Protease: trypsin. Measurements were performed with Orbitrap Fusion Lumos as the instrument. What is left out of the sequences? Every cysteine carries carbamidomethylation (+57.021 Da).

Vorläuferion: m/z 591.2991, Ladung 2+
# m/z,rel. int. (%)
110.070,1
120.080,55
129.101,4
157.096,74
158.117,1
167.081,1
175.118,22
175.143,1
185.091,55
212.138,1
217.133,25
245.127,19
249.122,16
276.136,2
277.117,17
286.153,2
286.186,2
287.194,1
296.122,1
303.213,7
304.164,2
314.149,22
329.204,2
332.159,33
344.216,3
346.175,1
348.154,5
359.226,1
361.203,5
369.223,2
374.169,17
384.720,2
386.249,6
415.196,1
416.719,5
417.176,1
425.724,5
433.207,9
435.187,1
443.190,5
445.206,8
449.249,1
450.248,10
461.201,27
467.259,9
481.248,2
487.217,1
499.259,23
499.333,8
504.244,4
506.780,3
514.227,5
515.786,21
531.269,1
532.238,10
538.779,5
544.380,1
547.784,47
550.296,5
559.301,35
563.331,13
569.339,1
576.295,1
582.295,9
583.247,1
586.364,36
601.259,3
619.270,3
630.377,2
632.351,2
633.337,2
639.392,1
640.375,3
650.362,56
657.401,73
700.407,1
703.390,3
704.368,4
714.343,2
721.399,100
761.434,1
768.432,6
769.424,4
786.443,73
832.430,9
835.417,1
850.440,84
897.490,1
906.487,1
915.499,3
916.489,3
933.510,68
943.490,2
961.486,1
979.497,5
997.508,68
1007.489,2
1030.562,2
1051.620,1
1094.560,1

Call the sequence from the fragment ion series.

For the precursor at m/z 591.2991 in charge state 2+, the neutral mass is 1180.584 Da.

In the y series, reading runs from the C-terminus and begins at water plus a proton (19.018):
y1 175.118: +156.100 = R
y2 303.213: +128.095 = K
y3 450.248: +147.035 = M(+15.99)
y4 563.331: +113.083 = L/I
y5 650.362: +87.031 = S
y6 721.399: +71.037 = A
y7 850.440: +129.041 = E
y8 997.508: +147.068 = F
y9 1094.560: +97.052 = P
Final y -> MH+: 87.03 = S

The b series is read from the N-terminus and starts from a proton (1.007):
b2 185.091: +184.084 = a gap that could be P + S
b3 332.159: +147.068 = F
b4 461.201: +129.042 = E
b5 532.238: +71.037 = A
b6 619.270: +87.032 = S
b ion 1007.489: +388.219 = a gap, not read here
Delta mass, final b ion to full peptide (MH+ minus water): 156.09 = R

Spectrum assigned to SPFEASIM[+15.9949]KR (calc. 1180.591 Da). The steps do not tell L from I, so the letters chosen there are not shown by the ladders.

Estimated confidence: 99%
Labelled peaks: 175.118 [y1], 303.213 [y2], 450.248 [y3], 563.331 [y4], 650.362 [y5], 721.399 [y6], 361.203 [y6²⁺], 850.440 [y7], 425.724 [y7²⁺], 997.508 [y8], 499.259 [y8²⁺], 1094.560 [y9], 547.784 [y9²⁺], 185.091 [b2], 332.159 [b3], 461.201 [b4], 532.238 [b5], 619.270 [b6], 1007.489 [b9], 504.244 [b9²⁺], 286.186 [y2-NH3], 386.249 [y3-CH4SO], 499.333 [y4-CH4SO], 586.364 [y5-CH4SO], 632.351 [y5-H2O], 633.337 [y5-NH3], 657.401 [y6-CH4SO], 703.390 [y6-H2O], 704.368 [y6-NH3], 329.204 [y6-CH4SO²⁺], 786.443 [y7-CH4SO], 832.430 [y7-H2O], 416.719 [y7-H2O²⁺], 933.510 [y8-CH4SO], 979.497 [y8-H2O], 467.259 [y8-CH4SO²⁺], 1030.562 [y9-CH4SO], 515.786 [y9-CH4SO²⁺], 538.779 [y9-H2O²⁺], 167.081 [b2-H2O], 314.149 [b3-H2O], 443.190 [b4-H2O], 514.227 [b5-H2O], 601.259 [b6-H2O], 714.343 [b7-H2O], 943.490 [b9-CH4SO], 157.096 [a2], 304.164 [a3], 433.207 [a4], 559.301 [precursor-CH4SO²⁺], 582.295 [precursor-H2O²⁺], 217.133 [internal PF-CO], 245.127 [internal PF], 249.122 [internal FE-CO], 276.136 [internal M[+15.9949]K], 277.117 [internal FE], 348.154 [internal FEA], 374.169 [internal PFE], 435.187 [internal FEAS], 445.206 [internal PFEA], 120.080 [immonium F]